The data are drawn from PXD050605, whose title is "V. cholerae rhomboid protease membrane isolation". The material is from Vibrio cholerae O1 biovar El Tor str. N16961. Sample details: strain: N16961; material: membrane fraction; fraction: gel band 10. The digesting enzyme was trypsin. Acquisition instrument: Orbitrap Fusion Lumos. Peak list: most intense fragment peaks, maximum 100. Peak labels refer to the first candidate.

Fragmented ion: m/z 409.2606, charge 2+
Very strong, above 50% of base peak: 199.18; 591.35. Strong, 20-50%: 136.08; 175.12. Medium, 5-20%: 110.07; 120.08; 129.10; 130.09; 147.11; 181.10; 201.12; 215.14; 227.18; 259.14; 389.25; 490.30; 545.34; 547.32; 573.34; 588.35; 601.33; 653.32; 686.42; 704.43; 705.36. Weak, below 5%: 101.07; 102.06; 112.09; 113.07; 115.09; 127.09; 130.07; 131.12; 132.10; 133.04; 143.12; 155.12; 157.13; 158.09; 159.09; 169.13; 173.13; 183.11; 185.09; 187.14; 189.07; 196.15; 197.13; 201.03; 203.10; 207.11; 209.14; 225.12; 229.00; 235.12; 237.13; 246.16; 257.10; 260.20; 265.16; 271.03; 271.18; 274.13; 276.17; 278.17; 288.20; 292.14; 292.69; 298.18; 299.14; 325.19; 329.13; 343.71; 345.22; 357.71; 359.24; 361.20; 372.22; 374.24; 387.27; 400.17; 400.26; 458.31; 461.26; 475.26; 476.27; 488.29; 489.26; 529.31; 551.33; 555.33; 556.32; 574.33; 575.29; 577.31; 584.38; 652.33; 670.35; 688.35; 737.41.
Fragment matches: 112.09 imm(R-NH3), 158.09 y1-NH3+, 175.12 y1+, 185.09 int TT-H2O, 187.14 int LT-CO, 197.13 int LT-H2O, 199.18 a2+, 203.10 int TT, 215.14 int LT, 227.18 b2+, 259.14 y2-NH3+, 276.17 y2+, 343.71 y6-H2O++, 372.22 y3-NH3+, 389.25 y3+, 400.26 parent-H2O++, 490.30 y4+, 573.34 y5-H2O+, 574.33 y5-NH3+, 591.35 y5+, 686.42 y6-H2O+, 704.43 y6+
ID: LLTTLTR
Assignment confidence: very strong
Chemical formula: C36H68N10O11 | Protein: ABC transporter, ATP-binding protein (VC_1630, Q9KRL0) | Protein's organism: Vibrio cholerae | Residues whose order the peaks leave open: none